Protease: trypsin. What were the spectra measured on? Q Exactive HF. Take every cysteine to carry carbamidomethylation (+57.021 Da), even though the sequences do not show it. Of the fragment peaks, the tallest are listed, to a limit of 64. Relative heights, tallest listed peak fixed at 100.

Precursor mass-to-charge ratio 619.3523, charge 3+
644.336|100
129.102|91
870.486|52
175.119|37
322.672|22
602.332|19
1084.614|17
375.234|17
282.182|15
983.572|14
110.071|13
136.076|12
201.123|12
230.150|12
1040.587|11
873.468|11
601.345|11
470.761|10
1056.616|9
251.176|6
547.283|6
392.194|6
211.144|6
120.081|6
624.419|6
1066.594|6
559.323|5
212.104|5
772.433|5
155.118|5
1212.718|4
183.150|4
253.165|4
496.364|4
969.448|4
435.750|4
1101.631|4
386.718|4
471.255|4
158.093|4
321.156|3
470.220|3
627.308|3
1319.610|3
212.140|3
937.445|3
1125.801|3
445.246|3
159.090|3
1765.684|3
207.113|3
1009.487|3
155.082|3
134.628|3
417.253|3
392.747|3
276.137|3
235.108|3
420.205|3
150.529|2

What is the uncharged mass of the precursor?
It comes to 1855.035 Da, via (m/z − 1.00728) × 3.

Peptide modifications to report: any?
No modification to report.

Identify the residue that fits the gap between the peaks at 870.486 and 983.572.
Observed 113.086, residue mass 113.084, matched to leucine or isoleucine (L/I).

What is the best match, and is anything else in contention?
LRLLQMDLTKPGDISR
Confidence: 0.99
Other possibilities: none in contention

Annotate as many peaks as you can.
int(PG) at 155.082; y1-NH3 at 158.093; y1 at 175.119; int(IS) at 201.123; int(TK-H2O) at 212.140; int(TK) at 230.150; b2-NH3 at 253.165; y6++ at 322.672; y3 at 375.234; y7++ at 386.718; b7++ at 435.750; b4 at 496.364; y5 at 547.283; b5 at 624.419; y6-NH3 at 627.308; y6 at 644.336; y7 at 772.433; b7 at 870.486; b8 at 983.572; b9 at 1084.614; b10 at 1212.718